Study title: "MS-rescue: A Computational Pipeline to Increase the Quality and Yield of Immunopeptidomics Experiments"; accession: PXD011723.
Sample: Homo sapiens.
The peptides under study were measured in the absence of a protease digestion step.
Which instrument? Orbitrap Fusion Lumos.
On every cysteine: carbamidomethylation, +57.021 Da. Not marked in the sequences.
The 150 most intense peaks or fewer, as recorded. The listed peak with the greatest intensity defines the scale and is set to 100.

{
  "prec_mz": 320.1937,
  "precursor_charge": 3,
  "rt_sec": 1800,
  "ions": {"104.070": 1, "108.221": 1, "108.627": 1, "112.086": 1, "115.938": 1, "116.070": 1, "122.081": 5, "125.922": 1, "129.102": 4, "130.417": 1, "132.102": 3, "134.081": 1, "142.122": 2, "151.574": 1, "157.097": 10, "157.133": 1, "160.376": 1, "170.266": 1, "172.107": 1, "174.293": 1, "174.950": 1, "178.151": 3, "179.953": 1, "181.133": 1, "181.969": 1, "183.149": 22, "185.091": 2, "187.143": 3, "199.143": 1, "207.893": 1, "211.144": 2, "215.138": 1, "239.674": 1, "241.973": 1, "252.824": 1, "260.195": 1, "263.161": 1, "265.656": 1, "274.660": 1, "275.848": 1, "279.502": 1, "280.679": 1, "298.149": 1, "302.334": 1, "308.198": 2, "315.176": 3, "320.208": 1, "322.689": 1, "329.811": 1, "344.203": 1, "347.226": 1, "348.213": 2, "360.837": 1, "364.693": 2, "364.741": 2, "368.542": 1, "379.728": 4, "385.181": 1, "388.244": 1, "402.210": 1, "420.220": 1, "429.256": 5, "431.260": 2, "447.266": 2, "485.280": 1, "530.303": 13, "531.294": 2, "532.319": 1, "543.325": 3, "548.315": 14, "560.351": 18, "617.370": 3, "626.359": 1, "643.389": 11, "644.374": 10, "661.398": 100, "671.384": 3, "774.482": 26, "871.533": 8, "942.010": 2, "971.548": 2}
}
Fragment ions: 132.10 y1; 260.20 y2; 347.23 y3; 560.35 y5; 280.68 y5(2+); 661.40 y6; 774.48 y7; 871.53 y8; 185.09 b2; 543.33 y5-NH3; 643.39 y6-H2O; 644.37 y6-NH3; 322.69 y6-NH3(2+); 157.10 a2; 183.15 PI-CO internal; 187.14 IT-CO internal; 211.14 PI internal; 215.14 IT internal; 315.18 TGR internal; 402.21 TGRS internal; 429.26 GRSK internal; 112.09 imm. R-NH3
Top candidate: SPITGRSKL
Posterior probability: 99%
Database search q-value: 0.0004; Protein match: Metalloendopeptidase OMA1, mitochondrial (OMA1, Q96E52); Position in protein: 217-225; Species: Homo sapiens; Measured neutral mass: 957.559 Da; Stretches of unproven order: G5-R6